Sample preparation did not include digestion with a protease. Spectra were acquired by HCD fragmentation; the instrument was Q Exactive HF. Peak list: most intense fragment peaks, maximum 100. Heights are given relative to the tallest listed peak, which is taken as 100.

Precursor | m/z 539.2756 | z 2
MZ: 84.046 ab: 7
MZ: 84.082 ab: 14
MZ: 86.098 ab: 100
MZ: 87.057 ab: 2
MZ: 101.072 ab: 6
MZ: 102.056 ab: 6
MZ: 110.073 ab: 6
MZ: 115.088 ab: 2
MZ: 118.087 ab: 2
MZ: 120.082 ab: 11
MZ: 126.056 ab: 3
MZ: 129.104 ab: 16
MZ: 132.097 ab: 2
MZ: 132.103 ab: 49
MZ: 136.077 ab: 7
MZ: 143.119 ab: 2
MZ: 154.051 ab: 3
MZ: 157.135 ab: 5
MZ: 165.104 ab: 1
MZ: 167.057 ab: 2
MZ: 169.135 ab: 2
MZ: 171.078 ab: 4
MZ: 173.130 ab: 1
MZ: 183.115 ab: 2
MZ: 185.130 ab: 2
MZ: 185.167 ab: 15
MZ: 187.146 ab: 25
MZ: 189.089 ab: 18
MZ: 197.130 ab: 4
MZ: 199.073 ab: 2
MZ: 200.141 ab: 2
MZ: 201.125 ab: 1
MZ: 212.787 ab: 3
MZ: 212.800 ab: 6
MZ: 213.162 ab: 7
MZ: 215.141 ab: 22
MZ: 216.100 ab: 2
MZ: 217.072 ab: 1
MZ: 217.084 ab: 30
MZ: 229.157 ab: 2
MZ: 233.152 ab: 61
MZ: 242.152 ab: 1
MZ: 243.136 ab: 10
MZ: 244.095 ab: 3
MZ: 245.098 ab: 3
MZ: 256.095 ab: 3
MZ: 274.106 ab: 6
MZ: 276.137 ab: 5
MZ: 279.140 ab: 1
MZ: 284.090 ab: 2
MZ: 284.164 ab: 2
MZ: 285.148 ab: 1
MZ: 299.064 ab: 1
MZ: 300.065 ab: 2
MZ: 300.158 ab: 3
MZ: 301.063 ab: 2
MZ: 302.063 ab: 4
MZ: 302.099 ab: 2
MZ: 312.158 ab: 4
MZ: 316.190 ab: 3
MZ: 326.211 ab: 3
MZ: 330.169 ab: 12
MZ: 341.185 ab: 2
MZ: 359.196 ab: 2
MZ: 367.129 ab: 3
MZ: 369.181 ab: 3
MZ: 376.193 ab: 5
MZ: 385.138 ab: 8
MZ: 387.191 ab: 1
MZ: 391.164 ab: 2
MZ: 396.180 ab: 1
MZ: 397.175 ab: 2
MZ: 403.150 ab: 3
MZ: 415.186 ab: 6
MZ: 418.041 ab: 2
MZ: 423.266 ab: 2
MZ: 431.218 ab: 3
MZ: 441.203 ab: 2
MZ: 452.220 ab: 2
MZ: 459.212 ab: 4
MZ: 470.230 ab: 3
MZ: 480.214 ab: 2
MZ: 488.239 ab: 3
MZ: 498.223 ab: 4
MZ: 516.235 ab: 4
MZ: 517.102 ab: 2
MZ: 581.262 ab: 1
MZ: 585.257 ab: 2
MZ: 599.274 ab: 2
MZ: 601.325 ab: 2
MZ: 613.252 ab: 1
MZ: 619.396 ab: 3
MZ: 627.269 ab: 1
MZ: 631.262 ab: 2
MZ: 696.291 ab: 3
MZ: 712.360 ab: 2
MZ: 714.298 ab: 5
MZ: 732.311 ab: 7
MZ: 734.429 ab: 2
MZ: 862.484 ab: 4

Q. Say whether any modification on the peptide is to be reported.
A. No.

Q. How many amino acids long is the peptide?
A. Residues: 10.

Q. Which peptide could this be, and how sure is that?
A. SELEGDTITL
Probability: 99%

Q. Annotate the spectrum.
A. 84.046 is E-H2O immonium | 86.098 is L/I immonium | 102.056 is E immonium | 132.103 is y1 | 189.089 is a2 | 199.073 is b2-H2O | 215.141 is y2-H2O | 217.084 is b2 | 233.152 is y2 | 243.136 is int EL | 256.095 is int GDT-H2O | 274.106 is int GDT | 284.090 is int EGD-H2O | 300.158 is int LEG | 302.099 is int EGD | 312.158 is b3-H2O | 316.190 is int TIT | 330.169 is b3 | 387.191 is int GDTI | 403.150 is int EGDT | 415.186 is int LEGD | 431.218 is a4 | 441.203 is b4-H2O | 459.212 is b4 | 488.239 is a5 | 498.223 is b5-H2O | 516.235 is b5 | 601.325 is y6-H2O | 613.252 is b6-H2O | 631.262 is b6 | 714.298 is b7-H2O | 732.311 is b7

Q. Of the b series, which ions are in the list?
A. b2, b3, b4, b5, b6 and b7.

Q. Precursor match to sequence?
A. Error in ppm: +12.0 (calculated m/z 539.2691).